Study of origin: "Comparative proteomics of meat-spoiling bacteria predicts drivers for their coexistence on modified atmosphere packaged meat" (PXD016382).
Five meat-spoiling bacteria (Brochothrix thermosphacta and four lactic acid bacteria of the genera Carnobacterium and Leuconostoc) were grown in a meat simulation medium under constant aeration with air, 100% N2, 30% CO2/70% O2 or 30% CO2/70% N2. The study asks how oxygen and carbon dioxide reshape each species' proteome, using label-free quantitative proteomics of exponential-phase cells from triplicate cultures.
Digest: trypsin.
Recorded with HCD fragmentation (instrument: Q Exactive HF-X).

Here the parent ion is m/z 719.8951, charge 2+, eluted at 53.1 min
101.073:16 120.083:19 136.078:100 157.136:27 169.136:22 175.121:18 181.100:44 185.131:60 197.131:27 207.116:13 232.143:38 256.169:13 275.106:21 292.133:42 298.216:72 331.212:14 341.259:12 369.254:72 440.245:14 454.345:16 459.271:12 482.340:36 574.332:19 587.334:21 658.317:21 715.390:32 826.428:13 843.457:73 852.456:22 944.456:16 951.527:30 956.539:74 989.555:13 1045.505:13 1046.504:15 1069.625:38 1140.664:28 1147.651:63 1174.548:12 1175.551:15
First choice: YQPVVFLDATTGK
Confidence in the match: 0.90
PTMs: none
Calculated monoisotopic mass: 1437.7504 Da
Assigned peaks: {"101.073": "Imm-Q", "120.083": "Imm-F", "136.078": "Imm-Y", "275.106": "b2-NH3", "292.133": "b2", "574.332": "y11^2", "852.456": "y8", "951.527": "y9", "1147.651": "y11"}
Probably mixed in: ALLALIQQQQVGR [z=2] - y1 175.121, b2 185.131, y2 232.143, b3 298.216, y3 331.212, b4 369.254, y4 459.271, b5 482.340, y5 587.334, y6 715.390, y7 843.457, y8 956.539, y9 1069.625, y10 1140.664